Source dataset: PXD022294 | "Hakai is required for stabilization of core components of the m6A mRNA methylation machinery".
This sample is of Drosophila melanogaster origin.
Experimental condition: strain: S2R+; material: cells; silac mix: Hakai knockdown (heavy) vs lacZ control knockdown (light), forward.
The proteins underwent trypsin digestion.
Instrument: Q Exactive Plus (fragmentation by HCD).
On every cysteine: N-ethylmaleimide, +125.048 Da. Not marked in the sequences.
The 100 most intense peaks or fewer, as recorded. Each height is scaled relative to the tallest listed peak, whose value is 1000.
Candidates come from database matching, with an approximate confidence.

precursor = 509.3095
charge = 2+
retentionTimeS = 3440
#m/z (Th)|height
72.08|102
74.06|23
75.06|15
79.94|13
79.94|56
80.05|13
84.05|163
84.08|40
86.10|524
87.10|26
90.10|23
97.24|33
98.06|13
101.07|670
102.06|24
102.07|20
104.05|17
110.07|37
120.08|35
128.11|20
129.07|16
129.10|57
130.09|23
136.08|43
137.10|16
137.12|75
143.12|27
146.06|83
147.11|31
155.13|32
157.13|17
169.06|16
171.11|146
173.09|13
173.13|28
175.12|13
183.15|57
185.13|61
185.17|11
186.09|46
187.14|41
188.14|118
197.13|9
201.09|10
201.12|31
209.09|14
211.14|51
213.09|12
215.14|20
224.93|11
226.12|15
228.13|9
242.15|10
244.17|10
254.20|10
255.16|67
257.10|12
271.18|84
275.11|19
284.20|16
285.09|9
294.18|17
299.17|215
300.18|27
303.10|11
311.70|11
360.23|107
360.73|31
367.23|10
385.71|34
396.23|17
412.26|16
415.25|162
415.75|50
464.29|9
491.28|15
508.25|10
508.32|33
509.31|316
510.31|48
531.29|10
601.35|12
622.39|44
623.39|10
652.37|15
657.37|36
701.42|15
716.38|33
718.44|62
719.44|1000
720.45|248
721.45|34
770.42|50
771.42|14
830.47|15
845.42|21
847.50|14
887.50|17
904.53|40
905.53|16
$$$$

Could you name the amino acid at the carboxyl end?
Arginine, written R.

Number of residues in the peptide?
Number of residues: 9.

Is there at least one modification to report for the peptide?
Yes, the following: a heavy SILAC label on R9.

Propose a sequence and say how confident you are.
LGQPLPQVR[Label:13C(6)15N(4)]
How sure: very high
Next best: n/a

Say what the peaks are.
185.13 = y1, 284.20 = y2, 412.26 = y3, 255.16 = y4²⁺, 622.39 = y5, 311.70 = y5²⁺, 719.44 = y6, 360.23 = y6²⁺, 847.50 = y7, 904.53 = y8, 171.11 = b2, 299.17 = b3, 396.23 = b4, 830.47 = y7-NH3, 887.50 = y8-NH3, 143.12 = a2, 271.18 = a3, 509.31 = parent²⁺, 183.15 = internal PL-CO, 186.09 = internal GQ, 211.14 = internal PL, 226.12 = internal QP, 228.13 = internal QV, 72.08 = imm(V), 84.05 = imm(Q-NH3), 86.10 = imm(L/I), 101.07 = imm(Q), 87.10 = imm(L/I) isotope, 102.07 = imm(Q) isotope, 300.18 = b3 isotope, 360.73 = y6²⁺ isotope, 623.39 = y5 isotope, 720.45 = y6 isotope, 721.45 = y6 2nd isotope, 905.53 = y8 isotope

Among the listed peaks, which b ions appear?
b2, b3 and b4.

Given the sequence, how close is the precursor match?
By calculation the m/z is 509.3076, which means an error of +3.7 ppm.

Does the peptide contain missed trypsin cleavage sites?
Zero.